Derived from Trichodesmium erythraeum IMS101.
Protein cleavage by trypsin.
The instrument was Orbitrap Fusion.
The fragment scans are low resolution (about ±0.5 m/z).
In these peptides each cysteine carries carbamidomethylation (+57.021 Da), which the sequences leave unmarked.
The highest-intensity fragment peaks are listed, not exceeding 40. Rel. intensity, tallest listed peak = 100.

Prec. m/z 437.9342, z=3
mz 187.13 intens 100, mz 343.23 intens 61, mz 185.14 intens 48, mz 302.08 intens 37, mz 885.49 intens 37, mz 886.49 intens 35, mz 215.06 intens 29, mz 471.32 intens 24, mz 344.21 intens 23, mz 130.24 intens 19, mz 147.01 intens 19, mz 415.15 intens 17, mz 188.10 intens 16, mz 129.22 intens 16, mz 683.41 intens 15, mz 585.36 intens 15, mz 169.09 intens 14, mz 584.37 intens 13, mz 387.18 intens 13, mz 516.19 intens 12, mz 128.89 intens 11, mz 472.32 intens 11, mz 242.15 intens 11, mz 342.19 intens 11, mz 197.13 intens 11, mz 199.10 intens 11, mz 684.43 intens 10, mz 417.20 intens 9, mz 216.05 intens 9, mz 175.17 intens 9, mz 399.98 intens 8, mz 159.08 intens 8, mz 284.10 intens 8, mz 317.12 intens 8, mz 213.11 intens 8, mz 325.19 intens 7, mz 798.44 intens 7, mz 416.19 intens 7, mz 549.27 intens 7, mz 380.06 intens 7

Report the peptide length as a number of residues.
Residues: 12.

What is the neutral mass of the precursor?
1310.781 Da, obtained as 3 × (m/z − 1.00728).

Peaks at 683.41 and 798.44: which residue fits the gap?
Gap 115.03: aspartate (D), residue mass 115.03.

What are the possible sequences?
LVDVSDVIKPVK
Match confidence: very strong, 99%
Runners-up: none

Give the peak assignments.
m/z 147.01: y1
m/z 185.14: a2
m/z 213.11: b2
m/z 325.19: y3-H2O
m/z 342.19: y6(2+)
m/z 343.23: y3
m/z 399.98: y7(2+)
m/z 471.32: y4
m/z 584.37: y5
m/z 683.41: y6
m/z 798.44: y7
m/z 885.49: y8

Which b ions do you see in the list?
b2.